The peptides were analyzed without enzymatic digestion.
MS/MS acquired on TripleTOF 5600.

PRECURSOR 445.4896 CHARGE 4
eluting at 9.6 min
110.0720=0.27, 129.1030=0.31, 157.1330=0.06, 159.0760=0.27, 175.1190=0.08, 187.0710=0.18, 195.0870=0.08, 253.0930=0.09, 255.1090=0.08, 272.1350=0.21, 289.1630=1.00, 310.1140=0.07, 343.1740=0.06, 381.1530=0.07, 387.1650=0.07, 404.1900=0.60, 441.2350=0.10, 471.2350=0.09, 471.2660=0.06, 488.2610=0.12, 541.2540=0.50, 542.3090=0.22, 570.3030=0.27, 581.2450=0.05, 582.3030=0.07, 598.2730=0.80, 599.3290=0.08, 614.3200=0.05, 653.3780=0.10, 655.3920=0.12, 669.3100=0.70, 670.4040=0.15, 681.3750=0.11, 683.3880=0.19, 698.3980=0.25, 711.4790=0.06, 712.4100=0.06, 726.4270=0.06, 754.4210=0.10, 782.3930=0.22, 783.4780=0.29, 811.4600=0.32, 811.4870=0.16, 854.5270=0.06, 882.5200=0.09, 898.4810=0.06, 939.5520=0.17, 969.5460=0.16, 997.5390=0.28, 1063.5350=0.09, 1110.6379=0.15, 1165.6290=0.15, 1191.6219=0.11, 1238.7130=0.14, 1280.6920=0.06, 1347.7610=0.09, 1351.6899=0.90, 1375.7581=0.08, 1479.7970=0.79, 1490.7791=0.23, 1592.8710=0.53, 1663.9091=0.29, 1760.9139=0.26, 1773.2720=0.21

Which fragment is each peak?
- 175.12: y1
- 289.16: y2
- 404.19: y3
- 541.25: y4
- 598.27: y5
- 669.31: y6
- 782.39: y7
- 441.24: y8^2
- 1165.63: y11
- 1351.69: y13
- 1479.80: y14
- 1592.87: y15
- 1663.91: y16
- 187.07: b2
- 614.32: b6
- 898.48: b9
- 997.54: b10
- 1110.64: b11
- 1375.76: b14
- 1490.78: b15
- 272.14: y2-NH3
- 387.17: y3-NH3
- 581.25: y5-NH3
- 159.08: a2
- 1347.76: a14
- 195.09: int GH
- 253.09: int HD
- 310.11: int GHD
- 343.17: int ADR
- 381.15: int AGHD
- 110.07: H immonium

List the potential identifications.
#1 DALKADRAGVLAGHDNR - 99%

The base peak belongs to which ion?
Ion y2 is the peak at m/z 289.1630: the last 2 residues (NR), charge 1+.

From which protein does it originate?
Guanine nucleotide-binding protein G(I)/G(S)/G(T) subunit beta-1 (GNB1, P62873), residues 298 to 314.

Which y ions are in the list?
y1, y2, y3, y4, y5, y6, y7, y8, y11, y13, y14, y15 and y16.

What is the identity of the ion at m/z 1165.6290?
The peak at m/z 1165.6290 is assigned to y11, which represents the last 11 residues (RAGVLAGHDNR), charge 1+.